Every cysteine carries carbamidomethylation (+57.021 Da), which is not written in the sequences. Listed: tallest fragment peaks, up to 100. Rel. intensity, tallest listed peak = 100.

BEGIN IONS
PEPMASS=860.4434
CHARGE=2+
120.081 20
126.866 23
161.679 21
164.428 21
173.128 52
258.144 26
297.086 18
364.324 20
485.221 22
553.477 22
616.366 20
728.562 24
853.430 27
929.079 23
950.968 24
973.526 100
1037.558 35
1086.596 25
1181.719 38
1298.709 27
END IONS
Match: SLGFDNLDLEEIVGAK
Confidence in the match: 0.90
Calculated mass: 1718.8727 Da
Precursor error: -0.3 ppm
Matched intensity: 41%
Cleavages seen: 4 of 15
From protein: Signal transducer regulating beta-lactamase production, contains metallopeptidase domain (SAMN05444388_104375, A0A1M5N0E9)
Residues: 624-639
Protein's organism: Flavobacterium johnsoniae
Precursor neutral mass: 1718.872 Da
Residues the ladder does not order: S1-G3, F4-N6, D8-E10, E11-K16
Annotated peaks:
973.53  y9
173.13  a2
258.14  b3
1086.60  y10
616.37  y6
120.08  imm. F

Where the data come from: Source organism: Flavobacterium johnsoniae. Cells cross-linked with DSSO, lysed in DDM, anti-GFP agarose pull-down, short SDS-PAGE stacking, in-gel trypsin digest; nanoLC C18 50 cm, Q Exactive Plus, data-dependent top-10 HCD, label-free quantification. Sample details: strain: CJ1827 (streptomycin-resistant derivative of ATCC 17061); material: cell lysate; medium: Casitone Yeast Extract (CYE); extract: anti-GFP co-immunoprecipitation after DSSO cross-linking. Digest: trypsin. The measurements were made on Q Exactive Plus. Processing: isotope clusters collapsed and converted to charge 1; other peaks left as measured.